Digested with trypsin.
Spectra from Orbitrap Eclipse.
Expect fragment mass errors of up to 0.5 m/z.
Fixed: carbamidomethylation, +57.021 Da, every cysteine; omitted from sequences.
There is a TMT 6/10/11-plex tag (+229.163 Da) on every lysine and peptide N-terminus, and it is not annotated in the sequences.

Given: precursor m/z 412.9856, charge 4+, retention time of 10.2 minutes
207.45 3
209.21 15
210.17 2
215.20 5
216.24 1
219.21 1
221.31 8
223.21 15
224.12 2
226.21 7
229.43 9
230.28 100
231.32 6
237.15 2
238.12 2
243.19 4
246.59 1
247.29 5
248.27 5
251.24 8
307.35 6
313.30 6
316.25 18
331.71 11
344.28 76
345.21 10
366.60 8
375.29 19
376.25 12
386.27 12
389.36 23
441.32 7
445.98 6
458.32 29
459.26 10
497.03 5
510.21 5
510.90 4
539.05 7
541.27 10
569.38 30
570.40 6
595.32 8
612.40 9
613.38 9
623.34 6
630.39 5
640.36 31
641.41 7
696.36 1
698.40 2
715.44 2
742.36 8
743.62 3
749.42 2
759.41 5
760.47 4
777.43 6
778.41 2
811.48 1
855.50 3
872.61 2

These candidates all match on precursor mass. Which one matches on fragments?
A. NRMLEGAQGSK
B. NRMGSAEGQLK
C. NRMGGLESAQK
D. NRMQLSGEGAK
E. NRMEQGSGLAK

Which one? D, NRMQLSGEGAK. Matched b and y ions by option: 4 for A, 4 for B, 5 for C, 10 for D and 6 for E.

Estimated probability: 0.99
Marked peaks: 777.43 -> y6; 389.36 -> y6^2; 445.98 -> y7^2; 344.28 -> b1; 759.41 -> b4; 613.38 -> b3-18; 742.36 -> b4-17; 316.25 -> a1 or b3^2; 778.41 -> y6+i